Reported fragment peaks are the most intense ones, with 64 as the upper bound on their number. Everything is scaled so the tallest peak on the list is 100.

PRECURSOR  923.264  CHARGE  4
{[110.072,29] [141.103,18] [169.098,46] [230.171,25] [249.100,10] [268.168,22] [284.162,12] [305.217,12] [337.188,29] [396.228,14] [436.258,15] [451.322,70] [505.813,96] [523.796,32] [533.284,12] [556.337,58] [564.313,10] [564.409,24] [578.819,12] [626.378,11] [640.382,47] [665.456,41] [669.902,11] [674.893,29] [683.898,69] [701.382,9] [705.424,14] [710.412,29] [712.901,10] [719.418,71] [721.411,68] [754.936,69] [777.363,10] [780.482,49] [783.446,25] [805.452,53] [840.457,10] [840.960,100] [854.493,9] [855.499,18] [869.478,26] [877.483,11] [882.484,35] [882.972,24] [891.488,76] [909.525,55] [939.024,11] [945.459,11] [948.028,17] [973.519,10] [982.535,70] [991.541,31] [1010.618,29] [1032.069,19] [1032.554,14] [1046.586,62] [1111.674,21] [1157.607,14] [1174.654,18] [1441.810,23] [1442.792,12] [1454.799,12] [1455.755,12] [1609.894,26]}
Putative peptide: (+304.21)-TK(+304.21)GDTPASAAGDTLSVPAPAVQHEDTIK(+304.21)
ID confidence: almost certain
Modifications: a TMTpro tag on the N-terminus, a TMTpro tag on K2 and a TMTpro tag on K28 | Calculated mass: 3689.0094 Da | Intensity explained: 87% | Cleavages seen: 20 of 27 | Observed mass: 3689.027 Da | Order not fixed by the main ion series: T1-D4, P6-A7, P17-A18, P19-V21
Peak assignments:
451.322 → y1
564.409 → y2
665.456 → y3
780.482 → y4
909.525 → y5
1046.586 → y6
523.796 → y6++
1174.654 → y7
1441.810 → y10
721.411 → y10++
1609.894 → y12
805.452 → y12++
1010.618 → b4
505.813 → b4++
1111.674 → b5
556.337 → b5++
640.382 → b7++
683.898 → b8++
719.418 → b9++
754.936 → b10++
783.446 → b11++
840.960 → b12++
891.488 → b13++
948.028 → b14++
991.541 → b15++
578.819 → y7-H2O++
674.893 → b8-H2O++
710.412 → b9-H2O++
882.484 → b13-H2O++
882.972 → b13-NH3++
939.024 → b14-H2O++
982.535 → b15-H2O++
1032.069 → b16-H2O++
141.103 → internal-PA-CO
169.098 → internal-PA
268.168 → internal-VPA
284.162 → internal-SVP
337.188 → internal-PAPA
396.228 → internal-PAVQ
436.258 → internal-PAPAV
533.284 → internal-PAVQH
564.313 → internal-PAPAVQ
110.072 → imm(H)
305.217 → intact tag

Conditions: Source organism: Mus musculus. Sample conditions: material: medial prefrontal cortex. Proteolytic enzyme: trypsin. Acquisition instrument: Orbitrap Fusion Lumos.